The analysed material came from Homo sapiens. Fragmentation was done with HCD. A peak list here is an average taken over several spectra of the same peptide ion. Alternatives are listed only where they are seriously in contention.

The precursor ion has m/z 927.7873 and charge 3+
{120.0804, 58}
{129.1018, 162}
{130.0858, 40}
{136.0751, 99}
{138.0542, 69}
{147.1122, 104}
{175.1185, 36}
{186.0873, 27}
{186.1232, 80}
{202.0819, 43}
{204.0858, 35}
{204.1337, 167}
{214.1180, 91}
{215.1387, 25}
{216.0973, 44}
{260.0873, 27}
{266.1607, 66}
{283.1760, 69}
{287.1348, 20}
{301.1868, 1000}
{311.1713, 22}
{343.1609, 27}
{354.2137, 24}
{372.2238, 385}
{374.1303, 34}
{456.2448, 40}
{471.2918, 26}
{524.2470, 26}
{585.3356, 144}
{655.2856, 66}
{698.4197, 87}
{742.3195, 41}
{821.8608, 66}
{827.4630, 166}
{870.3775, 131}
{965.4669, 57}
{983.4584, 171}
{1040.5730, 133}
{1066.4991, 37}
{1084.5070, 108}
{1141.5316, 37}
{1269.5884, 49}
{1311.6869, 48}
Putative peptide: HKEEMSQLTGQNSGDVNVEINVAPGK, 0.99
Modifications: none | Calculated mass: 2780.3399 Da | Intensity explained: 91% | Bond coverage: 20 of 25 | Source protein: Keratin, type I cytoskeletal 9 (KRT9, P35527) | Protein's organism: Homo sapiens
Fragment ions: 147.1122 y1+, 204.1337 y2+, 301.1868 y3+, 372.2238 y4+, 471.2918 y5+, 585.3356 y6+, 698.4197 y7+, 827.4630 y8+, 1040.5730 y10+, 1311.6869 y13+, 266.1607 b2+, 524.2470 b4+, 655.2856 b5+, 742.3195 b6+, 870.3775 b7+, 983.4584 b8+, 1084.5070 b9+, 1141.5316 b10+, 1269.5884 b11+, 821.8608 b15++, 129.1018 y1-H2O+, 130.0858 y1-NH3+, 186.1232 y2-H2O+, 283.1760 y3-H2O+, 354.2137 y4-H2O+, 1066.4991 b9-H2O+, 186.0873 int GQ, 202.0819 int NS, 214.1180 int VN, 215.1387 int LT, 216.0973 int SQ, 260.0873 int SGD, 287.1348 int TGQ, 343.1609 int NVE, 374.1303 int NSGD, 456.2448 int NVEI